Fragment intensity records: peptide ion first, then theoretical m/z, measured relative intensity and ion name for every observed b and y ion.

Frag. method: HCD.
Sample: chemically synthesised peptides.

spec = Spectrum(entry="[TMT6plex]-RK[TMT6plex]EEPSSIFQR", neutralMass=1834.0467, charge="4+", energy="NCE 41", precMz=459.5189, mz=[175.119, 193.639, 248.515, 291.529, 303.178, 334.543, 366.894, 386.271, 395.905, 424.915, 436.790, 450.246, 501.311, 549.837, 563.330, 593.353, 636.869, 650.362, 737.394, 834.447], I=[66, 5, 6, 31, 28, 31, 16, 4, 14, 7, 11, 100, 24, 5, 24, 19, 25, 22, 16, 25], label=["y1", "b1 2+", "b2 3+", "b3 3+", "y2", "b4 3+", "b5 3+", "b1", "b6 3+", "b7 3+", "b3 2+", "y3", "b4 2+", "b5 2+", "y4", "b6 2+", "b7 2+", "y5", "y6", "y7"])

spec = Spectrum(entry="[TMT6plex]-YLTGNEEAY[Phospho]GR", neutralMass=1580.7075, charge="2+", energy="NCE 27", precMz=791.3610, mz=[175.119, 232.140, 393.234, 475.170, 506.318, 546.207, 607.365, 664.387, 675.250, 778.430, 804.292, 907.472, 918.335, 975.357, 1036.515, 1076.404, 1107.552, 1189.489, 1350.582, 1407.603], I=[36, 16, 100, 12, 70, 66, 48, 10, 23, 22, 12, 34, 13, 39, 36, 51, 14, 38, 14, 9], label=["y1", "y2", "b1", "y3", "b2", "y4", "b3", "b4", "y5", "b5", "y6", "b6", "y7", "y8", "b7", "y9", "b8", "y10", "b9", "b10"])

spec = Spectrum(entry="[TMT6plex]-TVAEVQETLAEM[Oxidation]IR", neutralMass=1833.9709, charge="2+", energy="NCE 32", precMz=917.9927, mz=[175.119, 288.203, 331.218, 430.286, 435.238, 501.323, 564.281, 630.366, 635.318, 729.434, 748.402, 849.450, 857.493, 978.492, 986.536, 1087.583, 1106.551, 1200.667, 1205.620, 1271.704, 1334.662, 1400.747, 1405.699, 1504.768, 1547.782, 1660.866], I=[46, 13, 86, 75, 13, 52, 4, 100, 7, 60, 4, 16, 40, 11, 34, 24, 18, 17, 15, 32, 10, 16, 14, 10, 3, 3], label=["y1", "y2", "b1", "b2", "y3", "b3", "y4", "b4", "y5", "b5", "y6", "y7", "b6", "y8", "b7", "b8", "y9", "b9", "y10", "b10", "y11", "b11", "y12", "y13", "b12", "b13"])

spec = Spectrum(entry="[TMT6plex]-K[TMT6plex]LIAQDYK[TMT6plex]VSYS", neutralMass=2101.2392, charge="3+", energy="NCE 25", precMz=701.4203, mz=[269.113, 294.218, 350.760, 407.302, 442.820, 455.214, 506.850, 564.363, 645.332, 645.895, 812.472, 824.524, 874.058, 917.574, 975.535, 1090.562, 1218.620, 1289.657], I=[6, 4, 10, 71, 27, 4, 24, 100, 16, 18, 8, 18, 10, 6, 29, 8, 6, 12], label=["y2", "b1 2+", "b2 2+", "b3 2+", "b4 2+", "y4", "b5 2+", "b6 2+", "y9 2+", "b7 2+", "y5", "b8 2+", "b9 2+", "b10 2+", "y6", "y7", "y8", "y9"])

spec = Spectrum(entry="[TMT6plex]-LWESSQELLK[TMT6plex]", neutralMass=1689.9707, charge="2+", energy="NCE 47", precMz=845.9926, mz=[343.254, 376.276, 489.360, 529.334, 602.444, 658.376, 731.486, 745.408, 832.440, 960.499, 1089.541], I=[100, 63, 12, 17, 5, 19, 3, 9, 4, 4, 4], label=["b1", "y1", "y2", "b2", "y3", "b3", "y4", "b4", "b5", "b6", "b7"])

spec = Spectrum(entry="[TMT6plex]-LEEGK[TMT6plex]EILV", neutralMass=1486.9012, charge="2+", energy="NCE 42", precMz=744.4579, mz=[231.170, 343.254, 344.254, 472.297, 473.297, 508.313, 508.813, 572.834, 573.334, 601.339, 629.376, 658.361, 685.918, 887.576, 1016.619, 1145.661], I=[11, 46, 14, 34, 4, 14, 5, 100, 48, 25, 35, 10, 13, 12, 6, 7], label=["y2", "b1", "y3", "b2", "y4", "b5 2+", "y7 2+", "b6 2+", "y8 2+", "b3", "b7 2+", "b4", "b8 2+", "y6", "y7", "y8"])

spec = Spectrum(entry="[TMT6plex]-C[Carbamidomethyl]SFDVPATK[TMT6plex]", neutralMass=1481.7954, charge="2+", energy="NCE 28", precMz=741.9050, mz=[376.276, 390.201, 477.233, 477.323, 548.361, 624.301, 645.413, 739.328, 744.482, 838.397, 859.509, 1093.609], I=[17, 21, 9, 12, 4, 8, 86, 100, 54, 45, 8, 9], label=["y1", "b1", "b2", "y2", "y3", "b3", "y4", "b4", "y5", "b5", "y6", "y8"])

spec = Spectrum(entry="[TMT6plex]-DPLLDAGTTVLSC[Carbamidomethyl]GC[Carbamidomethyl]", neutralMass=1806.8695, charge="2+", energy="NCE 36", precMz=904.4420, mz=[179.048, 236.070, 345.197, 396.101, 442.250, 483.133, 555.334, 596.217, 668.418, 783.445, 854.482, 911.504, 1012.551, 1113.599, 1212.667, 1325.751, 1412.783], I=[64, 79, 57, 68, 8, 25, 46, 14, 51, 100, 40, 33, 23, 27, 19, 7, 3], label=["y1", "y2", "b1", "y3", "b2", "y4", "b3", "y5", "b4", "b5", "b6", "b7", "b8", "b9", "b10", "b11", "b12"])

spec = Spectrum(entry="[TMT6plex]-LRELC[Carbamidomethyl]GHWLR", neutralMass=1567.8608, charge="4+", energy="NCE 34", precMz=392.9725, mz=[175.119, 237.645, 250.181, 288.203, 306.174, 314.703, 334.685, 343.254, 365.869, 371.245, 414.700, 427.896, 451.260, 471.242, 474.282, 479.771, 548.300, 668.363, 828.393, 941.477, 958.534], I=[43, 1, 8, 48, 11, 12, 4, 11, 6, 9, 8, 3, 29, 7, 100, 59, 24, 6, 2, 2, 5], label=["y1", "y3 2+", "b2 2+", "y2", "y4 2+", "b3 2+", "y5 2+", "b1", "b7 3+", "b4 2+", "y6 2+", "b8 3+", "b5 2+", "y7 2+", "y3", "b6 2+", "b7 2+", "y5", "y6", "y7", "b6"])

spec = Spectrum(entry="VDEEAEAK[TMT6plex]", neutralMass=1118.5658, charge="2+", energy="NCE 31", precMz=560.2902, mz=[215.103, 344.145, 376.276, 447.313, 473.188, 544.225, 576.355, 647.393, 776.435, 905.478, 1020.505], I=[36, 23, 59, 100, 11, 5, 94, 100, 36, 7, 5], label=["b2", "b3", "y1", "y2", "b4", "b5", "y3", "y4", "y5", "y6", "y7"])

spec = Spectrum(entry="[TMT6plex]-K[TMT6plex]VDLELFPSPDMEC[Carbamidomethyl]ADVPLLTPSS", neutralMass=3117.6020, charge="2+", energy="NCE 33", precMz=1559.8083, mz=[290.135, 391.182, 587.428, 686.497, 714.403, 801.523, 813.472, 914.608, 916.007, 980.529, 1043.650, 1060.544, 1096.063, 1153.576, 1156.734, 1203.110, 1251.637, 1303.803, 1308.179, 1487.887], I=[25, 16, 11, 7, 35, 25, 3, 9, 6, 13, 21, 8, 7, 100, 34, 50, 4, 79, 7, 14], label=["y3", "y4", "b1", "b2", "y7", "b3", "y8", "b4", "b12 2+", "b13 2+", "b5", "b14 2+", "b15 2+", "b16 2+", "b6", "b17 2+", "b18 2+", "b7", "b19 2+", "b9"])

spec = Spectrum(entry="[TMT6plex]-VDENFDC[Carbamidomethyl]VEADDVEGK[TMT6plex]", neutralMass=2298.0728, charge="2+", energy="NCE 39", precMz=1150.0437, mz=[329.239, 376.276, 433.297, 444.266, 562.340, 573.308, 661.408, 687.351, 776.435, 834.419, 891.462, 949.446, 962.499, 1091.542, 1109.477, 1190.610, 1208.546, 1337.588, 1350.641, 1465.668, 1523.652, 1638.679], I=[42, 28, 90, 100, 38, 34, 56, 46, 50, 20, 18, 77, 23, 20, 23, 7, 12, 17, 18, 8, 5, 12], label=["b1", "y1", "y2", "b2", "y3", "b3", "y4", "b4", "y5", "b5", "y6", "b6", "y7", "y8", "b7", "y9", "b8", "b9", "y10", "y11", "b11", "b12"])

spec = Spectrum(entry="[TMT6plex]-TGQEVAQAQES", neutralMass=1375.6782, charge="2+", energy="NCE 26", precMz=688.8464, mz=[106.050, 235.092, 331.218, 363.151, 434.188, 516.298, 562.247, 633.284, 645.341, 732.352, 744.409, 815.446, 943.505, 1014.542, 1142.600], I=[5, 18, 1, 20, 14, 7, 9, 6, 36, 1, 97, 78, 100, 78, 41], label=["y1", "y2", "b1", "y3", "y4", "b3", "y5", "y6", "b4", "y7", "b5", "b6", "b7", "b8", "b9"])